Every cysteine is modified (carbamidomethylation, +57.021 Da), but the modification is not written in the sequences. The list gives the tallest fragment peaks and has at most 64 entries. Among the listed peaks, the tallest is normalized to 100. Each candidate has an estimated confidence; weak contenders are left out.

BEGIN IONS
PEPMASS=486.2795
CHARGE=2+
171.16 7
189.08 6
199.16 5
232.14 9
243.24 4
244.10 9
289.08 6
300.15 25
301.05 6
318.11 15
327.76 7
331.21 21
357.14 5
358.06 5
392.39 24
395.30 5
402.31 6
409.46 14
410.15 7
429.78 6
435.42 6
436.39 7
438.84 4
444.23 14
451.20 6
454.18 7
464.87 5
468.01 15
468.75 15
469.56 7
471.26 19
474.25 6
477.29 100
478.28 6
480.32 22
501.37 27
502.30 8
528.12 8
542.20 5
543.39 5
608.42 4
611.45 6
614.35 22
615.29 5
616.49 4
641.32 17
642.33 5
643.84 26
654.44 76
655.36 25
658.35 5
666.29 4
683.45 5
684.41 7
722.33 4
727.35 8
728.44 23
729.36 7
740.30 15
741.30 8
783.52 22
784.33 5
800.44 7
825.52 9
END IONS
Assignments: y2 +GR (232.14) | y3 +V (331.21) | y4 +I (444.23) | y6 +PL (654.44) | y6^2+ (327.76) | y7 +E (783.52) | y7^2+ (392.39) | b2 +ST (189.08) | b3 +E (318.11) | b6 +PLI (641.32) | b7 +V (740.30) | b2-18 (171.16) | b3-18 (300.15) | b7-18 (722.33) | p-18^2+ (477.29) | b6 iso1 (642.33) | y6 iso1 (655.36) | b7 iso1 (741.30) | y7 iso1 (784.33)
Top hit: STEPLIVGR
Match probability: 0.99
Mods: none
Intensity explained: 51%
Cleavages seen: 5 of 8
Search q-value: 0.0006
Source protein: MFT-like protein (KP509_19G003400, A0A8T2SLH8)
Position in protein: 7-15
Protein's organism: Ceratopteris richardii
Residues whose order the peaks leave open: S1-T2, P4-L5, G8-R9

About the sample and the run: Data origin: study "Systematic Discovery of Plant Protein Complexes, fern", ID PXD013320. The sample material stems from Ceratopteris richardii. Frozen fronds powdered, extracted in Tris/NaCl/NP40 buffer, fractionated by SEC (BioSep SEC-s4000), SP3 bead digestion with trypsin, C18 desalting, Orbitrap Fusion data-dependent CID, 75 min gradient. Conditions of this sample: run type: fraction series; material: frond extract; extract: native extract, size exclusion chromatography. The proteins were cleaved with trypsin. The mass spectrometer was Orbitrap Fusion. Fragments were measured at unit resolution, so match them within 0.5 m/z.